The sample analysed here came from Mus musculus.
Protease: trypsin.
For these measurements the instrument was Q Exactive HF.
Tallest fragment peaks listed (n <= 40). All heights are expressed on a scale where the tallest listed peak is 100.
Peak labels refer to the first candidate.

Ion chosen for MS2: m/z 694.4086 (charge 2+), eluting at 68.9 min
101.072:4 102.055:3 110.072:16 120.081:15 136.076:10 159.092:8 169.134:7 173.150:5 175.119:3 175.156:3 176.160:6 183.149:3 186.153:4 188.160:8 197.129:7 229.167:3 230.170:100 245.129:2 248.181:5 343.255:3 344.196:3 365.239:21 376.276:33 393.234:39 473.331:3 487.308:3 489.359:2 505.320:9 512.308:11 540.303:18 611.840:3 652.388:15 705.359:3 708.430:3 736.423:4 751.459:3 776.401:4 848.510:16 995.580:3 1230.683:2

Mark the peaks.
376.276  y(1)
505.320  y(2)
652.388  y(3)
751.459  y(4)
848.510  y(5)
995.580  y(6)
393.234  b(1)
540.303  b(2)
736.423  b(4)
487.308  y(2)-18
365.239  a(1)
512.308  a(2)
708.430  a(4)
169.134  PV-28 internal
197.129  PV internal
245.129  FP internal
344.196  FPV internal
102.055  imm. E
120.081  imm. F
136.076  imm. Y
230.170  cleaved tag

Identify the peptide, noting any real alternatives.
[+229.1629]-YFPVFEK[+229.1629] - 0.99

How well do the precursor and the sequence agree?
The mass error is +5.3 ppm, as the calculated m/z is 694.4049.

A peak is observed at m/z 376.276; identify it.
m/z: 376.276 | Ion: y(1) | Description: the last residue (K), charge 1+